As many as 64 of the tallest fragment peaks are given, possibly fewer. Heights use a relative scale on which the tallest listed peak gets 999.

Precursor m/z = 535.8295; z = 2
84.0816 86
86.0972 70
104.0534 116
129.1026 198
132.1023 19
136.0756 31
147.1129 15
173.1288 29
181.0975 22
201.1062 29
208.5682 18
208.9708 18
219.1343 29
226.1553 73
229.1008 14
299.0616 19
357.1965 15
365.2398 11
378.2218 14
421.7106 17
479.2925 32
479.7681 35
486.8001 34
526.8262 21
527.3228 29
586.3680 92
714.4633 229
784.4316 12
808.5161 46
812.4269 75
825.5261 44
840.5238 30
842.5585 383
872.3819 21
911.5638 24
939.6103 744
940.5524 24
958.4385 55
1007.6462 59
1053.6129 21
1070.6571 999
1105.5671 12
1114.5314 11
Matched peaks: K-NH3 immonium 84.0816; L/I immonium 86.0972; M immonium 104.0534; y1 132.1023; a2 201.1062; int PK 226.1553; b2 229.1008; b3 357.1965; b6 2+ 378.2218; prec-H2O 2+ 526.8262; y5 586.3680; y6 714.4633; y7-NH3 825.5261; y7 842.5585; y8 939.6103; prec 1070.6571
Putative peptide: MPKKNRIAI
How sure: 99%
Molecular formula: C47H87N15O11S
Calculated monoisotopic mass: 1069.6430 Da
Precursor error: +1.3 ppm
Cleavages seen: 6 of 8
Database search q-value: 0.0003
Neutral mass: 1069.644 Da
Order not fixed by the main ion series: N5-R6, I7-A8

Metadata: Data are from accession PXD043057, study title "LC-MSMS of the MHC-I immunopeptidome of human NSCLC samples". The sample comes from Homo sapiens. The sample: material: lung tumor tissue; clinical group: non-small cell lung carcinoma; extract: MHC class I immunoprecipitation (W6/32), eluted peptides. Protease digestion: not performed. Instrument used: orbitrap.